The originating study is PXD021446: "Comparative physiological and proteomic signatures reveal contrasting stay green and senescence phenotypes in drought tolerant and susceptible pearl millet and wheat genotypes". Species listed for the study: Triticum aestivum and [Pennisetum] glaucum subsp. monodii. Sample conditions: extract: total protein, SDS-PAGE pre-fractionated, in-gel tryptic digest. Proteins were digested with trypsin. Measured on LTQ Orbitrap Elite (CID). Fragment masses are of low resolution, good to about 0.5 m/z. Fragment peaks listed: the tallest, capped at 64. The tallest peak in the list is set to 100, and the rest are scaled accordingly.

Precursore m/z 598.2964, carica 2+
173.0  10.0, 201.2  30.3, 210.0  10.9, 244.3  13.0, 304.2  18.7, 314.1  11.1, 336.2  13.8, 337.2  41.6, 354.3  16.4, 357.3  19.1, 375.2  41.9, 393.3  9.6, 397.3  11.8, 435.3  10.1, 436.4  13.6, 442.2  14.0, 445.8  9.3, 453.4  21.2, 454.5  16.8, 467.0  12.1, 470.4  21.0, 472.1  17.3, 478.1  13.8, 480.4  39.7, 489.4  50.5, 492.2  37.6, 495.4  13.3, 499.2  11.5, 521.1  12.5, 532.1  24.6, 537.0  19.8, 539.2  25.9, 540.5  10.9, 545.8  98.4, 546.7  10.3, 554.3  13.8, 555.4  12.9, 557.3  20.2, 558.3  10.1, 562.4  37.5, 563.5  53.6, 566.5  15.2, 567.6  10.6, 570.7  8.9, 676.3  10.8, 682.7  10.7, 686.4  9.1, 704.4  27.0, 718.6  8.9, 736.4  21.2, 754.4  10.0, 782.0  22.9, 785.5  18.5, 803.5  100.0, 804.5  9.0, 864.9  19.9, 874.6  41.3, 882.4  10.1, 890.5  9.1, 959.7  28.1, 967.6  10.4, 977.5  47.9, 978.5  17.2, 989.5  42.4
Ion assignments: y4 393.3; y5 +V 492.2; y7 +DF 754.4; y8 +Q 882.4; b2 +TV 201.2; b3 +I 314.1; b5 +QD 557.3; b6 +F 704.4; b7 +V 803.5; b8 +A 874.6; b9 +D 989.5; y3-H2O 304.2; y4-H2O 375.2; b6-H2O 686.4; b7-H2O 785.5; b7 isotope 804.5
Candidate: TVIQDFVADTS
Conf.: very high, 99%
Monoisotopic mass: 1194.5768 Da
Precursor mass error: +1.2 ppm
Bonds covered: 8 of 10
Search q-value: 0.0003